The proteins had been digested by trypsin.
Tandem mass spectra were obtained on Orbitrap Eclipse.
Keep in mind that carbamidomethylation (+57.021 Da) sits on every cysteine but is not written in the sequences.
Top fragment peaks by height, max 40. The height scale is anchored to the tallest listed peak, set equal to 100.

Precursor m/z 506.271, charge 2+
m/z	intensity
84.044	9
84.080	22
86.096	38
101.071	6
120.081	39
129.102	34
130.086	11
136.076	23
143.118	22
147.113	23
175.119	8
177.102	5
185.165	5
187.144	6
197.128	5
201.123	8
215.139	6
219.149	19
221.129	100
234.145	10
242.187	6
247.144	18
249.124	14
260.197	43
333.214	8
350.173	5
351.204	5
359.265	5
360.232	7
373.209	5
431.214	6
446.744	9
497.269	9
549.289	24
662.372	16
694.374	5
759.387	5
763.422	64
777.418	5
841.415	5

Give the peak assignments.
y1 +K 147.113; y2 +S 234.145; y3 +V 333.214; y5 +SE 549.289; y6 +L 662.372; y7 +T 763.422; b2 +TF 249.124; b3 +T 350.173; y1-H2O 129.102; y1-NH3 130.086; y7-H2O^2 373.209; y8-H2O^2 446.744; a2 221.129; parent-H2O^2 497.269; TL-CO internal 187.144; TL-H2O internal 197.128; LS internal 201.123; TL internal 215.139; TLSE internal 431.214; immonium E-H2O 84.044; immonium K-NH3 84.080; immonium L/I 86.096; immonium F 120.081

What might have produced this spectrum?
TFTLSEVSK
Est. probability: 99%

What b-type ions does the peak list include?
b2 and b3.

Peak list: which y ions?
y1, y2, y3, y5, y6 and y7.

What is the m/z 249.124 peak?
The signal at m/z 249.124 corresponds to b2, namely the first 2 residues (TF), charge 1+.